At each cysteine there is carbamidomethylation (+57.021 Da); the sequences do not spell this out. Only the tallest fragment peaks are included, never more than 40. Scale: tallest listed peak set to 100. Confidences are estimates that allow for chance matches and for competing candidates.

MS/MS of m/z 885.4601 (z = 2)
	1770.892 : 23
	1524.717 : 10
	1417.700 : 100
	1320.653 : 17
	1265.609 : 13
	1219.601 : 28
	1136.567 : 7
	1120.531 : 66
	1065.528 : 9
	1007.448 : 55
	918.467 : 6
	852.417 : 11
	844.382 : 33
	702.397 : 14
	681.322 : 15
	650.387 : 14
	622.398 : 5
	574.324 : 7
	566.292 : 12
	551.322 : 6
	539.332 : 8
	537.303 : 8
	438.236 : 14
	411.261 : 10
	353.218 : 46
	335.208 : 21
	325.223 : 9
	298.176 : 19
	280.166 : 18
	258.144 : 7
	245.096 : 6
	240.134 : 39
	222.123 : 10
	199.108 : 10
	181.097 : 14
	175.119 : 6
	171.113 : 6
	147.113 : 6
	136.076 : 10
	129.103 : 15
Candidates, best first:
#1 [Gln->pyro-Glu]-QKIPTVLYYDQYQK (secure)
Precursor error: +1.2 ppm | Matched intensity: 83% | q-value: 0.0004 | Residues the ladder does not order: Q1-K2, Y12-Q13
Fragment matches:
- y1-H2O, 129.10
- immonium Y, 136.08
- y1, 147.11
- internal PT-CO, 171.11
- internal PT-H2O, 181.10
- internal PT, 199.11
- b2-H2O, 222.12
- b2, 240.13
- y2-NH3, 258.14
- internal PTV-H2O, 280.17
- internal PTV, 298.18
- a3, 325.22
- b3-H2O, 335.21
- b3, 353.22
- internal IPTV, 411.26
- y3, 438.24
- b5, 551.32
- y4, 566.29
- internal PTVLY, 574.32
- b6, 650.39
- y5, 681.32
- y6, 844.38
- y7, 1007.45
- y8, 1120.53
- y9, 1219.60
- y10, 1320.65
- y11, 1417.70

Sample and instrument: Material from Sordaria macrospora was analysed. The study asks which proteins interact with the putative nucleoporin POM33 in Sordaria macrospora, and whether it anchors the STRIPAK complex. TagRFP-T pulldowns from a POM33-TagRFP-T complemented deletion strain were compared with a free TagRFP-T control strain, with three biological replicates in two independent experiments, followed by label-free quantification. Sample details: material: mycelium; medium: biomalt maize medium (BMM), liquid; time: 3 days growth; extract: anti-TagRFP-T pulldown, in-gel tryptic digest. Digestion enzyme: trypsin. Recorded on Q Exactive HF. Fragment m/z values are singly charged equivalents where a charge could be assigned, and as recorded otherwise.